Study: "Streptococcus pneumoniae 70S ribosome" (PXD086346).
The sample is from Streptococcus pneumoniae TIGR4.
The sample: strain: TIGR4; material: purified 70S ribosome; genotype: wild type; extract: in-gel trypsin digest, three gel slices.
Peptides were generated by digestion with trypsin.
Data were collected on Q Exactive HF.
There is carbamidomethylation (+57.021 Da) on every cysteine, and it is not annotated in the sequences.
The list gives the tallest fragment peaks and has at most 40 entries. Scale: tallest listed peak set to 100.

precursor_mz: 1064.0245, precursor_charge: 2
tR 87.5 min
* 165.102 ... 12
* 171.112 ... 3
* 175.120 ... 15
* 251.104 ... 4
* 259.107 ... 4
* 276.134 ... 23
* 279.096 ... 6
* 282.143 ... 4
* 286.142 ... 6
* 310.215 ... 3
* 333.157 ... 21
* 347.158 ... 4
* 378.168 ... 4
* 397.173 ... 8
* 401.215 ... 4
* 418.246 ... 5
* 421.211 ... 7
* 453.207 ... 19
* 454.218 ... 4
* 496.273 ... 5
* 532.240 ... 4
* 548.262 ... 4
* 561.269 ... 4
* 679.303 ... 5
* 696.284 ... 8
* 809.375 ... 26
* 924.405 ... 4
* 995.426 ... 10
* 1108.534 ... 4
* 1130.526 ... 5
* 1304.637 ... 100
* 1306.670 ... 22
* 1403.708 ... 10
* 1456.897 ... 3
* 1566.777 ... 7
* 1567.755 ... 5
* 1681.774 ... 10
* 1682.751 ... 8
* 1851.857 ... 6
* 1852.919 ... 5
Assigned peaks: y1 +R at 175.120, y3 +YD at 453.207, y5 +QD at 696.284, y6 +I at 809.375, y7 +D at 924.405, y8 +A at 995.426, y9 +I at 1108.534, y11 +PV at 1304.637, y12 +V at 1403.708, y13 +Y at 1566.777, y14 +D at 1681.774, b2 +FQ at 276.134, b3 +G at 333.157, b5 +ID at 561.269, b2-NH3 at 259.107, internal GI at 171.112, internal DY-CO at 251.104, internal DY at 279.096, internal DYV at 378.168, internal PVIAD at 496.273
Possible peptides:
1. FQGIDYVPVIADIQDYDR: 99%
Mods: none | Elemental formula: C97H143N23O31 | Calculated mass: 2126.0320 Da | Bond coverage: 13 of 17 | From protein: Capsular polysaccharide biosynthesis protein (SP_0103, A0A0H2UMZ0) | Protein positions: 341-358 | Order not shown by the fragments: F1-Q2, P8-V9, Q14-D15, Y16-D17